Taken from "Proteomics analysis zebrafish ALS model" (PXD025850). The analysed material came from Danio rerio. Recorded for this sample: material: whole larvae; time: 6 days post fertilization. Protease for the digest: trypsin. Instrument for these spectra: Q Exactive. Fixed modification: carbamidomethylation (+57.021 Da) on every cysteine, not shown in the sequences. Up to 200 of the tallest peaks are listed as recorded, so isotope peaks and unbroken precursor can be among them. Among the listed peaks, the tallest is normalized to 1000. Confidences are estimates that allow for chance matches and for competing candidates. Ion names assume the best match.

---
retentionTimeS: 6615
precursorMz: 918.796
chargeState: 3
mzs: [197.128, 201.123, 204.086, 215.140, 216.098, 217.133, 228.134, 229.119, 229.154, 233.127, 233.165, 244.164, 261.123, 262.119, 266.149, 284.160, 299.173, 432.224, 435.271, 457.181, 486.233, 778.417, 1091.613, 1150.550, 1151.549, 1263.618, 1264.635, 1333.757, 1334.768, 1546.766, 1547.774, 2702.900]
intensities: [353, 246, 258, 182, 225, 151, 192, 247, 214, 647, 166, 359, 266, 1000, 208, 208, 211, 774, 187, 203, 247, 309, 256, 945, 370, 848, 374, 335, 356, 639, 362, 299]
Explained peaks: y3 at 435.27; y6 at 778.42; y9 at 1150.55; y10 at 1263.62; y13 at 1546.77; b3 at 299.17; PSV-H2O internal at 266.15; PSV internal at 284.16; y9 iso1 at 1151.55; y13 iso1 at 1547.77
Suggested sequence: GQISTSQVFPYPSVLNEEQSQFLR
Posterior probability: 90%
Also possible: n/a
Elemental formula: C123H188N32O40
Share of listed intensity explained: 37%
Bonds covered: 6 of 23
Species: Danio rerio
Neutral mass: 2753.366 Da